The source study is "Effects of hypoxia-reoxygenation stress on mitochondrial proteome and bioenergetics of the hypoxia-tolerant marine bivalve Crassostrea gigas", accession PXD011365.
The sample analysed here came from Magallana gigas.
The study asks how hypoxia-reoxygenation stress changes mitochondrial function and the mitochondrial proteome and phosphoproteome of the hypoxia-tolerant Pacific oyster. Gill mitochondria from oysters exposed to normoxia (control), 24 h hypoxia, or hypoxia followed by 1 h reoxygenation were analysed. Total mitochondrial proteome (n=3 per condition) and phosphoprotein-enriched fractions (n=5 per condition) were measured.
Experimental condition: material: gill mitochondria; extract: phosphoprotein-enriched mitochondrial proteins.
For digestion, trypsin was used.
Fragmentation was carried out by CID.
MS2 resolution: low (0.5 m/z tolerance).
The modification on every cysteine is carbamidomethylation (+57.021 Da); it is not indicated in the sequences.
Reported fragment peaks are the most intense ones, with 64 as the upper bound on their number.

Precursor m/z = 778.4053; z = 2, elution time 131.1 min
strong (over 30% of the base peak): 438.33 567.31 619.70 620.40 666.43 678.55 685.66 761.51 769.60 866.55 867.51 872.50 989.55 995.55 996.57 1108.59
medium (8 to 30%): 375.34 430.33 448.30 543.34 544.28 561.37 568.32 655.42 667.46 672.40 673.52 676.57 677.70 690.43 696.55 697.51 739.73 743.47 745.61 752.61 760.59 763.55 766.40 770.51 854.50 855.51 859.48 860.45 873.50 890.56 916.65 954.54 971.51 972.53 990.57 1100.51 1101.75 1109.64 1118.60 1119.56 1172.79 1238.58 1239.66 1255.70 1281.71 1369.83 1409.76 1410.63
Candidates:
1. SVNFLESIVEYQK, secure
Mods: none
Precursor error: +2.0 ppm
Bonds covered: 10 of 12
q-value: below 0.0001
Measured neutral mass: 1554.796 Da
Assigned peaks:
mz,ion
430.33,b4-18
438.33,y3
448.30,b4
543.34,b5-18
561.37,b5
567.31,y4
568.32,y4 13C
666.43,y5
667.46,y5 13C
672.40,b6-18
685.66,y11^2
690.43,b6
769.60,prec-18^2
866.55,y7
867.51,y7 13C
872.50,b8-18
890.56,b8
971.51,b9-18
989.55,b9
990.57,b9 13C
995.55,y8
996.57,y8 13C
1100.51,b10-18
1108.59,y9
1109.64,y9 13C
1118.60,b10
1119.56,b10 13C
1255.70,y10
1281.71,b11
1369.83,y11
1409.76,b12
1410.63,b12 13C